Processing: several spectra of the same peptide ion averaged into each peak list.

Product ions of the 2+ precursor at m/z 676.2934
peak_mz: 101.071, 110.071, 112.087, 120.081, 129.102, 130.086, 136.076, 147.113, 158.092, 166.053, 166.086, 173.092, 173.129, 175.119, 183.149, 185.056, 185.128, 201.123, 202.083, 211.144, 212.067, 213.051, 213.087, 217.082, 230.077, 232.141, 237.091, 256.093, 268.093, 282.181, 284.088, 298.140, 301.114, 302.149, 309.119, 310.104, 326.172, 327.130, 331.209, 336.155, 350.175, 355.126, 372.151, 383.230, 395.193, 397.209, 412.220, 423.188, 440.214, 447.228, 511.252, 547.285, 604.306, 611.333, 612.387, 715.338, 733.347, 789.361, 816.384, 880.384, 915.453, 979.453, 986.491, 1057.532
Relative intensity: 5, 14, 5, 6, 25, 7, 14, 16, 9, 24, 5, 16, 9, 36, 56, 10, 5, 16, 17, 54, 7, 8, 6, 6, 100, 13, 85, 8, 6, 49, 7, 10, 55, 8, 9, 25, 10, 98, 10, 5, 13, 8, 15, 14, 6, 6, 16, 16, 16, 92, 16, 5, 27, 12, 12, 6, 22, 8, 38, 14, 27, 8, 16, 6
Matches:
#1 DN[+0.9840]AAVM[+15.9949]EGSEVGR	high, 90%
Chemical formula: C52H86N16O24S
Explained intensity: 20%
From protein: Phosphoribosylformylglycinamidine synthase (purL, P15254)
Species: Escherichia coli
Residues the ladder does not order: D1-A4, S9-E10
Explained peaks: 816.384 (y8-CH4SO); 175.119 (y1); 915.453 (y9-CH4SO); 604.306 (y6); 733.347 (y7); 986.491 (y10-CH4SO); 880.384 (y8); 232.141 (y2); 331.209 (y3); 158.092 (y1-NH3); 355.126 (b4-H2O); 979.453 (y9); 213.051 (b2-H2O); 284.088 (b3-H2O); 715.338 (y7-H2O); 1057.532 (y11-CH4SO); 112.087 (Imm-R-NH3); 547.285 (y5)

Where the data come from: The biological material was derived from Escherichia coli. Fragmentation = HCD.